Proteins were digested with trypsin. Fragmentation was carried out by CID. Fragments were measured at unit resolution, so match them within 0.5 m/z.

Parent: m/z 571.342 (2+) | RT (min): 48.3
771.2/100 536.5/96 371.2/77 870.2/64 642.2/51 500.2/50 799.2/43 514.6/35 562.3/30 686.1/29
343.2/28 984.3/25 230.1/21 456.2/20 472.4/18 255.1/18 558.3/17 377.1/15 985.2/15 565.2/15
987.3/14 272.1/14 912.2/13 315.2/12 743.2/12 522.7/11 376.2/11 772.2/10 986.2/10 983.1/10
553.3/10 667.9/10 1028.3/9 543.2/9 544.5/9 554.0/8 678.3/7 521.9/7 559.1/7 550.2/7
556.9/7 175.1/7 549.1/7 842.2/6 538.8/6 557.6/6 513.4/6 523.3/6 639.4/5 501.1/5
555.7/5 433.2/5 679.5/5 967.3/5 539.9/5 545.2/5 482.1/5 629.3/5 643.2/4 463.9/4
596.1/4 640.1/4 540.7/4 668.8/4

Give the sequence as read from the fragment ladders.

The neutral mass of the precursor (m/z 571.342, 2+) is 1140.669 Da.

Here is the y series, read from the C-terminus and starting from water plus a proton (19.018):
y1 175.1: +156.1 = R
y2 272.1: +97.0 = P
y3 371.2: +99.1 = V
y4 500.2: +129.0 = E
y5 629.3: +129.1 = E
y6 686.1: +56.8 = G
y7 799.2: +113.1 = L/I
Taking the last y ion from MH+ leaves 342.5 = L/I with the terminal +229.16

b ions in order from the N-terminus, measured from a proton (1.007):
b1 343.2: +342.2 = L/I with the terminal +229.16
b2 456.2: +113.0 = L/I
b3 513.4: +57.2 = G
b4 642.2: +128.8 = E
b5 771.2: +129.0 = E
b6 870.2: +99.0 = V
b7 967.3: +97.1 = P
The whole peptide (MH+ - H2O) lies 156.4 above the last b ion, matching R

Calculated mass 1140.671 Da; matched peptide (+229.16)-LLGEEVPR. Note that the steps do not separate L from I.

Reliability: near certain, 99%
Labelled peaks:
- 175.1: y1
- 255.1: y2-NH3
- 272.1: y2
- 315.2: a1 or y5++
- 343.2: b1
- 371.2: y3
- 456.2: b2
- 482.1: y4-H2O
- 500.2: y4
- 501.1: y4 iso1
- 513.4: b3
- 562.3: precursor-H2O++
- 629.3: y5
- 642.2: b4
- 643.2: b4 iso1
- 686.1: y6
- 771.2: b5
- 772.2: b5 iso1
- 799.2: y7
- 870.2: b6
- 967.3: b7